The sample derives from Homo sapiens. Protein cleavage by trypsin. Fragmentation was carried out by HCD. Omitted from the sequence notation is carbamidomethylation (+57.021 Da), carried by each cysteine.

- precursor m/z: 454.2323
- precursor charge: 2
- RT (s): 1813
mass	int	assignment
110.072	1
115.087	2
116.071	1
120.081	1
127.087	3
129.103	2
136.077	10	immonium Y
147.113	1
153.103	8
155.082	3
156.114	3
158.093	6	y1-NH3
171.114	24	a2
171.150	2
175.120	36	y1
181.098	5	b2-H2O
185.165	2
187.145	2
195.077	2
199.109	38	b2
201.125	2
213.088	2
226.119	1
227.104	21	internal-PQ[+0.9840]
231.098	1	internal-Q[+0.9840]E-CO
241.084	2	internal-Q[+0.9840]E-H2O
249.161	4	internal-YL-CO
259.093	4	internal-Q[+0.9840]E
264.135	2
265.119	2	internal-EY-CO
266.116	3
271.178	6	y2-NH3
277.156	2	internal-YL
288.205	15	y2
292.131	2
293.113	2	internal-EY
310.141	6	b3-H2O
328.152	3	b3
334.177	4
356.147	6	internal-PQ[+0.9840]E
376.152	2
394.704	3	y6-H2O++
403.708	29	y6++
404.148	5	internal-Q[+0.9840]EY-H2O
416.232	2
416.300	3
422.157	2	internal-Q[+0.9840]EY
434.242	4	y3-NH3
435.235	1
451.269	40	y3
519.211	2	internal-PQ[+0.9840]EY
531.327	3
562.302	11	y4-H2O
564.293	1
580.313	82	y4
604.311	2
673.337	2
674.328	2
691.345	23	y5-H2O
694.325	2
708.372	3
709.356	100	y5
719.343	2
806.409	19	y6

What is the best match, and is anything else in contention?
TPQ[+0.9840]EYLR (confidence 99%)

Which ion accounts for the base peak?
m/z 709.356 is y5: the last 5 residues (QEYLR), charge 1+.

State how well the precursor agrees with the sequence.
The computed m/z is 454.2296; the error is therefore +5.9 ppm.